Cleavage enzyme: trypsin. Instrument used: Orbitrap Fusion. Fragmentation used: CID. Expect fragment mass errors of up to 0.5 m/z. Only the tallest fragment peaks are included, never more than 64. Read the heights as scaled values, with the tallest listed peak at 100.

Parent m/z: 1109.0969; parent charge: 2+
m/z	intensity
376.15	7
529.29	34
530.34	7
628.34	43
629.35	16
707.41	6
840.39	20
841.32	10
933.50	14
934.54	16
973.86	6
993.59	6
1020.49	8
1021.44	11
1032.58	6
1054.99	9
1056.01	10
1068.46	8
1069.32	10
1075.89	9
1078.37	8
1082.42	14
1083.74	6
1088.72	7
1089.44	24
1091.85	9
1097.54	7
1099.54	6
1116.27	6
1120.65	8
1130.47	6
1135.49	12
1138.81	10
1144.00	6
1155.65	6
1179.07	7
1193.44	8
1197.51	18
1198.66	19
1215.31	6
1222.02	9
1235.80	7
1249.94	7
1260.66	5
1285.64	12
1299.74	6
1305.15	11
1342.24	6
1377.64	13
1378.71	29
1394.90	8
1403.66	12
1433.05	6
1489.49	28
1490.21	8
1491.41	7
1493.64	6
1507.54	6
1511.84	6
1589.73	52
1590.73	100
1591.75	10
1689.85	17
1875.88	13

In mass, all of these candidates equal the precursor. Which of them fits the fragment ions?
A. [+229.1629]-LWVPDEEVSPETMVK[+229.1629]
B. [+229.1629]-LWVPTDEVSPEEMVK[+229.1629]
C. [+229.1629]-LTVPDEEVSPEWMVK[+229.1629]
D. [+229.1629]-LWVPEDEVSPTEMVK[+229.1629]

Candidate A, [+229.1629]-LWVPDEEVSPETMVK[+229.1629]. Series b and y, matched ions: 10 for A, 4 for B, 1 for C and 7 for D.

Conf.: 99%
Annotated peaks: y12 1589.73; b3 628.34; b2 529.29; b5 840.39; b8 1197.51; b3 isotope 629.35; y6 933.50; y10 1377.64; b5 isotope 841.32; y7 1020.49; b2 isotope 530.34; y1 376.15; b11-NH3 1493.64